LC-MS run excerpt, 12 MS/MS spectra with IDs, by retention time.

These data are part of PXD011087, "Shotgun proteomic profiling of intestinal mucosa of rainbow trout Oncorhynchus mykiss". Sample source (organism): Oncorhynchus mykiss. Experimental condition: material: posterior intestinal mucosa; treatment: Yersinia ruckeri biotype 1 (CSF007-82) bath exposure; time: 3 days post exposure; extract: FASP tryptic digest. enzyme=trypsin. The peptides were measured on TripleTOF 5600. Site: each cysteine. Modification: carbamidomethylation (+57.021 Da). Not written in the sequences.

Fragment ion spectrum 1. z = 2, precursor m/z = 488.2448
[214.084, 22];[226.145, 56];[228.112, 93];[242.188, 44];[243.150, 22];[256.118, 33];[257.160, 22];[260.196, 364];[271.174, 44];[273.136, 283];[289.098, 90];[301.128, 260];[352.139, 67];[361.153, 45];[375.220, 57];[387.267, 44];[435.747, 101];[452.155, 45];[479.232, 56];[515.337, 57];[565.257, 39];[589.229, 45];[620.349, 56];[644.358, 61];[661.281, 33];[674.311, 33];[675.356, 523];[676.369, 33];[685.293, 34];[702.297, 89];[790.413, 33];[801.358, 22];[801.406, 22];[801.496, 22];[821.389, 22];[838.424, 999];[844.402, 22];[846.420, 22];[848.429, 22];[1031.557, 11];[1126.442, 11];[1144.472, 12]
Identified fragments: 387.267 (y3+); 515.337 (y4+); 675.356 (y5+); 838.424 (y6+); 301.128 (b2+); 589.229 (b4+); 702.297 (b5+); 801.358 (b6+); 257.160 (y2-NH3+); 821.389 (y6-NH3+); 273.136 (a2+); 479.232 (precursor-H2O++); 452.155 (internal YCQ)
Best candidate: HYCQIVR (prob. 99%)
Modifications: only the fixed ones; Mass error: -0.6 ppm; Explained intensity: 62%; Precursor neutral mass: 974.475 Da

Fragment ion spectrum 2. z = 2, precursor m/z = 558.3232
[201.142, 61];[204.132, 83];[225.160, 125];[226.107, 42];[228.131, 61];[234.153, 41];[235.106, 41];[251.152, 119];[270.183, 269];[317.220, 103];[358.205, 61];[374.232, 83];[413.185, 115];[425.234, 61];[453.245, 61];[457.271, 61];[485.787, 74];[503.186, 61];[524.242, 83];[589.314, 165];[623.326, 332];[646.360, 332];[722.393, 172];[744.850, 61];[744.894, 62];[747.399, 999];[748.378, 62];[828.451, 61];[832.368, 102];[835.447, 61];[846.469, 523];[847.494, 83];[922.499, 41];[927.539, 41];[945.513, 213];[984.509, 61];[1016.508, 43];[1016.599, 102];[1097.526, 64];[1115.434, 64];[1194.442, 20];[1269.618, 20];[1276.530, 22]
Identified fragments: 204.132 (y2+); 317.220 (y3+); 646.360 (y8+); 747.399 (y9+); 846.469 (y10+); 270.183 (b3+); 457.271 (y5-H2O+); 828.451 (y10-H2O+); 927.539 (y11-H2O+)
Best candidate: VAVVTGGGTGIGK (prob. 90%)
Modifications: none; Mass error: -2.5 ppm; Explained intensity: 47%; Precursor neutral mass: 1114.632 Da

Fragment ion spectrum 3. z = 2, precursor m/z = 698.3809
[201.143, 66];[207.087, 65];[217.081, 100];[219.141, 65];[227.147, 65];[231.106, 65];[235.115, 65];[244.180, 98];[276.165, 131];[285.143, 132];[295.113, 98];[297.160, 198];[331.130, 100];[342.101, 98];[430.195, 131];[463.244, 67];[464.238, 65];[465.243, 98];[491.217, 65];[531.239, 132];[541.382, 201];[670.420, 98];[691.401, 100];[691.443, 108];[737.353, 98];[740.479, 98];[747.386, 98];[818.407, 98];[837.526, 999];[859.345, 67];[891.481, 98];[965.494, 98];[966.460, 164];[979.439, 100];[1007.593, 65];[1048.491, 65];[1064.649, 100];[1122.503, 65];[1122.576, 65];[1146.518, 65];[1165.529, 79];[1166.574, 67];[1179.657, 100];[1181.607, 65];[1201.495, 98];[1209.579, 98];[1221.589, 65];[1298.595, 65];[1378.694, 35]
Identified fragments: 541.382 (y5+); 740.479 (y7+); 837.526 (y8+); 1064.649 (y11+); 1179.657 (y12+); 217.081 (b2+)
Best candidate: SEDGGLPAQPAIIK (prob. 90%)
Modifications: none; Mass error: +4.8 ppm; Explained intensity: 29%; Precursor neutral mass: 1394.747 Da

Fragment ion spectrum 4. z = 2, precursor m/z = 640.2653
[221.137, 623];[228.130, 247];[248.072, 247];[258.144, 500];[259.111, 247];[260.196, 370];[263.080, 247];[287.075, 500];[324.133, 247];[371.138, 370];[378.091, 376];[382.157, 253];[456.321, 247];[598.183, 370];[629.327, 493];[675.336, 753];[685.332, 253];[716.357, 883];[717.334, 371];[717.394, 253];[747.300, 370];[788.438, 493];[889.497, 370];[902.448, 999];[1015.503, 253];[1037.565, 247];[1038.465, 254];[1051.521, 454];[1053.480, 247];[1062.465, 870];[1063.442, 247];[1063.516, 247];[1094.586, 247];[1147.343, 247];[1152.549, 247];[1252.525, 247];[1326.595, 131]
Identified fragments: 629.327 (y5+); 716.357 (y6+); 902.448 (y7+); 1062.465 (y8+); 378.091 (b3+)
Best candidate: GCCWSPLDER (prob. 90%)
Modifications: only the fixed ones; Mass error: +3.0 ppm; Explained intensity: 26%; Precursor neutral mass: 1278.516 Da

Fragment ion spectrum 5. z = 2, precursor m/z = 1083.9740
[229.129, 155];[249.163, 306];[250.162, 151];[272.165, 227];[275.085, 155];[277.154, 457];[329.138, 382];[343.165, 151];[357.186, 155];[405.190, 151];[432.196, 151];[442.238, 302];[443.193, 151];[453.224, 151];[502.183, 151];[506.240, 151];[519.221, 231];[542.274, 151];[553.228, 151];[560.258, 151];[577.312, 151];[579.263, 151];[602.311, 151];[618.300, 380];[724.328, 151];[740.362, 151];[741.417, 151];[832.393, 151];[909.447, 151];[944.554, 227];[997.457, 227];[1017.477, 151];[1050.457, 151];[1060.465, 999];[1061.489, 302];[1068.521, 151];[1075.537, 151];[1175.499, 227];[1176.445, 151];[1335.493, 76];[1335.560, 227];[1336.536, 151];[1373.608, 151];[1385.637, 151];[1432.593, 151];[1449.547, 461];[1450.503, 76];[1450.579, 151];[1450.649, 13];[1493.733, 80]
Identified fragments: 432.196 (y3+); 618.300 (y5+); 1060.465 (y9+); 1175.499 (y10+); 1449.547 (y12+); 277.154 (b2+); 249.163 (a2+)
Best candidate: IYIDNVNCDPTEDVSCPR (prob. 90%)
Modifications: only the fixed ones; Mass error: -1.1 ppm; Explained intensity: 30%; Precursor neutral mass: 2165.933 Da

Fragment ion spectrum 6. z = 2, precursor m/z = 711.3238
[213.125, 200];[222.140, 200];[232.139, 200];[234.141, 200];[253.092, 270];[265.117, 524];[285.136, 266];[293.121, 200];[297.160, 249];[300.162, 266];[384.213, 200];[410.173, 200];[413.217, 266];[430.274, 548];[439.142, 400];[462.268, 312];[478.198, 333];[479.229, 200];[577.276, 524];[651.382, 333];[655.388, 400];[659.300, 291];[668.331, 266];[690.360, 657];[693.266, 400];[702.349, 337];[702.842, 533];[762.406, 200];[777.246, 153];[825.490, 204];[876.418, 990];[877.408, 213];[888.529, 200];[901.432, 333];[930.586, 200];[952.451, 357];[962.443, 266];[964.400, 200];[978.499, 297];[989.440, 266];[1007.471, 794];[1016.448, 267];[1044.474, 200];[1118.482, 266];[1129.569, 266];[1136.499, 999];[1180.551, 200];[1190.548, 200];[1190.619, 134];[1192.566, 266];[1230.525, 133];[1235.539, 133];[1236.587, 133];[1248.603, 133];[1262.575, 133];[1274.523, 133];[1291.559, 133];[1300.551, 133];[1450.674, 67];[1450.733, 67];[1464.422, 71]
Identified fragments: 232.139 (y2+); 577.276 (y5+); 690.360 (y6+); 876.418 (y8+); 1007.471 (y9+); 1136.499 (y10+); 989.440 (y9-H2O+); 1118.482 (y10-H2O+)
Best candidate: GEVEMDAIVMDGR (prob. 99%)
Modifications: none; Mass error: +0.3 ppm; Explained intensity: 27%; Precursor neutral mass: 1420.633 Da

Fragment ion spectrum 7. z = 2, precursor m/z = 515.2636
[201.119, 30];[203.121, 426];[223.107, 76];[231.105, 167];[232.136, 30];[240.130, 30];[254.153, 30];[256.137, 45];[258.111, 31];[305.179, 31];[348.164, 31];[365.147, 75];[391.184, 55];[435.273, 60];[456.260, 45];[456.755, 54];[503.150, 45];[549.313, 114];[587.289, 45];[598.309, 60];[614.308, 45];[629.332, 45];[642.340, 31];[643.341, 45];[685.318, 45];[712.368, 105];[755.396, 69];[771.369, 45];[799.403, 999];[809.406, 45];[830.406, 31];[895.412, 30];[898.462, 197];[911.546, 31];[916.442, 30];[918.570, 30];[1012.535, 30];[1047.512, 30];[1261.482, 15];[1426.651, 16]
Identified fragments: 435.273 (y3+); 549.313 (y4+); 712.368 (y5+); 799.403 (y6+); 898.462 (y7+); 203.121 (a2+)
Best candidate: MVSYNIFR (prob. 99%)
Modifications: none; Mass error: +1.3 ppm; Explained intensity: 56%; Precursor neutral mass: 1028.513 Da

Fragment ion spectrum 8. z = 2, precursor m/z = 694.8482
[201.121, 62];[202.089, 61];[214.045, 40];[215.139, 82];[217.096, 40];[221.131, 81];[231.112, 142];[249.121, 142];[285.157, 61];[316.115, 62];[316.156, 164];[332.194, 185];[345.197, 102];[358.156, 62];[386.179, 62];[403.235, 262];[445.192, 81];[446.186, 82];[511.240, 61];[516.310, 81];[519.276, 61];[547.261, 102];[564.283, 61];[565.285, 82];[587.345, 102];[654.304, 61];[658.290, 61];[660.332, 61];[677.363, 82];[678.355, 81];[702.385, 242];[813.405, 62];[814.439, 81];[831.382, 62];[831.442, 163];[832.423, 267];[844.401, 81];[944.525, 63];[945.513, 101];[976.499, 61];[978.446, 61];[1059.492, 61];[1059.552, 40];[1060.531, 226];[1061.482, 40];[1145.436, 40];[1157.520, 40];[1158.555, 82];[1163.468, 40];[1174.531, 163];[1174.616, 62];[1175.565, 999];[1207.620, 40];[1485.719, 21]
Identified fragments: 332.194 (y3+); 403.235 (y4+); 516.310 (y5+); 587.345 (y6+); 702.385 (y7+); 1059.552 (y10+); 215.139 (b2+); 445.192 (b4+); 201.121 (y2-NH3+); 813.405 (y8-H2O+); 1157.520 (y11-NH3+); 316.115 (internal EDA)
Best candidate: TIDDLEDALANAK (prob. 99%)
Modifications: none; Mass error: -0.9 ppm; Explained intensity: 23%; Precursor neutral mass: 1387.682 Da

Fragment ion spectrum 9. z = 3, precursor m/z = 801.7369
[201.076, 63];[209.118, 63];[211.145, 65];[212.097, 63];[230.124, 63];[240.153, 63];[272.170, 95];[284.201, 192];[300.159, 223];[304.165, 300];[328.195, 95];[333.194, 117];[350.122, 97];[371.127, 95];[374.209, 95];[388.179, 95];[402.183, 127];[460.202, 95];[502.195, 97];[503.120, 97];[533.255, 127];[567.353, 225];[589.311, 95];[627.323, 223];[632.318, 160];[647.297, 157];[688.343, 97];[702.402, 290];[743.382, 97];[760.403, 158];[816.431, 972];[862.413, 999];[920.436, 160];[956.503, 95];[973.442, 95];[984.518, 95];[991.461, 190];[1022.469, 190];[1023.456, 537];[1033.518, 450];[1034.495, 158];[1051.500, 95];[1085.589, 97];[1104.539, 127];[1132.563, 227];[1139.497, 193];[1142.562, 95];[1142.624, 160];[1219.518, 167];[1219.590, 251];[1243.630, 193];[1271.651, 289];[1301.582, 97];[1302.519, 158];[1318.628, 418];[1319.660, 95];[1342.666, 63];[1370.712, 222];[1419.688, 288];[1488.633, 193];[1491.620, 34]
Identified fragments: 533.255 (y5+); 632.318 (y6+); 1033.518 (y9+); 1132.563 (y10+); 1318.628 (y12+); 1419.688 (y13+); 589.311 (b5+); 702.402 (b6+); 816.431 (b7+); 984.518 (b9+); 1085.589 (b10+); 1271.651 (b12+); 1370.712 (b13+); 1301.582 (y12-NH3+); 627.323 (b12-H2O++); 300.159 (internal VAE); 402.183 (internal ICQ)
Best candidate: RSFPTINPATGEVICQVAEADK (prob. 90%)
Modifications: only the fixed ones; Mass error: -0.5 ppm; Explained intensity: 39%; Precursor neutral mass: 2402.189 Da

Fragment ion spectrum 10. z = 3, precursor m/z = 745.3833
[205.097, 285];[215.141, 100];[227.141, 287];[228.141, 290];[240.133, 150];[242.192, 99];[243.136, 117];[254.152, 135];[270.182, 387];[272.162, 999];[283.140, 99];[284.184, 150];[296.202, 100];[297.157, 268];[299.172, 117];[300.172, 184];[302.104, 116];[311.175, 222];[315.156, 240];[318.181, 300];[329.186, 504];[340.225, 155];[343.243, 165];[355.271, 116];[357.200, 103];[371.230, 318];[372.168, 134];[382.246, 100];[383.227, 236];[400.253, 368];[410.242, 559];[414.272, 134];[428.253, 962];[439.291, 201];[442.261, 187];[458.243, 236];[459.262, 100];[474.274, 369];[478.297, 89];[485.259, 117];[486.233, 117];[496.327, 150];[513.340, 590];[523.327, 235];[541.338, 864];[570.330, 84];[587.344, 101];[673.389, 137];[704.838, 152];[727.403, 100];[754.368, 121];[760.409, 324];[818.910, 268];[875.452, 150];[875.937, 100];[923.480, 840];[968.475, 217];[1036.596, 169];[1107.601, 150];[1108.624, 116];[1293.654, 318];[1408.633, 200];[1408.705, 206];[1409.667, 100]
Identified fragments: 458.243 (y3+); 673.389 (y5+); 760.409 (y6+); 923.480 (y7+); 1107.601 (y9+); 1293.654 (y11+); 299.172 (b4+); 485.259 (b5+)
Best candidate: GIGAWLEVNGEAIYSSKPWR picked at isotope +1 (prob. 85%)
Modifications: none; Explained intensity: 14%; Precursor neutral mass: 2233.128 Da (M+1 peak)

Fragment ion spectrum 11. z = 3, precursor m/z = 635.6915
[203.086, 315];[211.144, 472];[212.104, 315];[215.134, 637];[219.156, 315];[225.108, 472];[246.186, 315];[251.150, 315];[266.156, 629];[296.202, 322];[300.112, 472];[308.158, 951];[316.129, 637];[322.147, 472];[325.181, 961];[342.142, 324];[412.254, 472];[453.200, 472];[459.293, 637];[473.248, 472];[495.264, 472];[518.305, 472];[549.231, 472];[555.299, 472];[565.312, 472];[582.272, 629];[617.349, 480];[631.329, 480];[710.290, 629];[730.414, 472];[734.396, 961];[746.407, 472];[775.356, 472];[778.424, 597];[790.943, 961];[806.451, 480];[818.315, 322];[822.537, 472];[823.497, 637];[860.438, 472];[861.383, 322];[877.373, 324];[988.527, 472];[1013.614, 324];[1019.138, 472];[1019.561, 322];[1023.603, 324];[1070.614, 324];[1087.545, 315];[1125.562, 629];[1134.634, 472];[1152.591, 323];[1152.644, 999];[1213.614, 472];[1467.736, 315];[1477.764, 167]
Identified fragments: 459.293 (y4+); 1023.603 (y9+); 1152.644 (y10+); 734.396 (y13++); 790.943 (y14++); 212.104 (b2+); 325.181 (b3+); 1134.634 (y10-H2O+); 617.349 (y11-H2O++); 308.158 (b3-NH3+)
Best candidate: NPLIDTVESNLHIQIAK (prob. 90%)
Modifications: none; Mass error: +8.4 ppm; Explained intensity: 26%; Precursor neutral mass: 1904.053 Da

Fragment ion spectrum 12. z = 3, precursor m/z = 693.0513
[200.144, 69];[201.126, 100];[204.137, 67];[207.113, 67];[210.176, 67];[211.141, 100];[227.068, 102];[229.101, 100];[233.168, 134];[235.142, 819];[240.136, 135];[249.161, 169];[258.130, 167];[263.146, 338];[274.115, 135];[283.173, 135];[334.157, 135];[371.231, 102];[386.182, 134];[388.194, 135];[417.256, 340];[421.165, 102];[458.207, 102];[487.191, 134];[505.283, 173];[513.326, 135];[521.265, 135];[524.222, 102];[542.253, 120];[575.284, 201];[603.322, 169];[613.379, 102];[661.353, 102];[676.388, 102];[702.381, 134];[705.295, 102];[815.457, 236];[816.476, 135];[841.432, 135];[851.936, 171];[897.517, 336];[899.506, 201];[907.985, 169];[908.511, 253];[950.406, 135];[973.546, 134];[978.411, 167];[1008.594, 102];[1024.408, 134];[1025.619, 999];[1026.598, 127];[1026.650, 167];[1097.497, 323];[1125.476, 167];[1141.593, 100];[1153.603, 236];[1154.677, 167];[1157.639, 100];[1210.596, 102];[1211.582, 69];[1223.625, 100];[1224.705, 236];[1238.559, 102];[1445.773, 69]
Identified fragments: 417.256 (y3+); 603.322 (y5+); 702.381 (y6+); 815.457 (y7+); 1025.619 (y9+); 1224.705 (y11+); 907.985 (y16++); 258.130 (y4-NH3++); 1008.594 (y9-NH3+); 235.142 (a2+); 386.182 (internal WAQ)
Best candidate: VYIGSFWAQPLLVADNRK (prob. 90%)
Modifications: none; Mass error: +7.9 ppm; Explained intensity: 32%; Precursor neutral mass: 2076.132 Da